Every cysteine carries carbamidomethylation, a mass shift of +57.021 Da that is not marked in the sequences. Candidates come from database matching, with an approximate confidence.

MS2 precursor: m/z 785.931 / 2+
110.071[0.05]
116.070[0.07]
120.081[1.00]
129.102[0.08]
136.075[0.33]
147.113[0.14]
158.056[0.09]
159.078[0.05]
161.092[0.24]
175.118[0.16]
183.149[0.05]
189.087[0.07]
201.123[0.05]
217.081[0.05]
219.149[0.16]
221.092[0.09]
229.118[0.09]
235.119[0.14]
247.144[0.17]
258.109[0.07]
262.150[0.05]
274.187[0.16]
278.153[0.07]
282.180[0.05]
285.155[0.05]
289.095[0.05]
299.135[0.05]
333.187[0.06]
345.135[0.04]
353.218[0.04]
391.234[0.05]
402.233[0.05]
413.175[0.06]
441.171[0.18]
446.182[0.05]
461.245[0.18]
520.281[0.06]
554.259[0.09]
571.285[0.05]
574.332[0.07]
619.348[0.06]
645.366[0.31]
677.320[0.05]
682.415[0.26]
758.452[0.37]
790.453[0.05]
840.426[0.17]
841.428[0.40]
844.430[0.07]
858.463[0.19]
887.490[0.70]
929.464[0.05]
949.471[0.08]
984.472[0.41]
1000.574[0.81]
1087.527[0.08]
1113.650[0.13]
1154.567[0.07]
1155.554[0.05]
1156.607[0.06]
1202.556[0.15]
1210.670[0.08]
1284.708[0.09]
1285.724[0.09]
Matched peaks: 175.118 y1 +R, 262.150 y2 +S, 333.187 y3 +A, 461.245 y4 +Q, 574.332 y5 +I, 645.366 y6 +A, 758.452 y7 +L, 887.490 y8 +E, 1000.574 y9 +L, 1113.650 y10 +L, 159.078 b2 +TG, 571.285 b6, 1210.670 y11-NH3, 441.171 b5-NH3, 554.259 b6-NH3, 285.155 GNL internal
Candidate: TGQGNLLELAIQASR, probability 99%
Calculated mass: 1569.8475 Da
Protein's organism: Nematostella vectensis
Residues the ladder does not order: T1-G2, Q3-N5

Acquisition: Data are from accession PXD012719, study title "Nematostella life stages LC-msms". The sample was obtained from Nematostella vectensis. Proteins were proteolysed with trypsin. Tandem mass spectra were obtained on Q Exactive. Peaks come from MaxQuant's processed lists, in which most multiply charged fragments are given as 1+.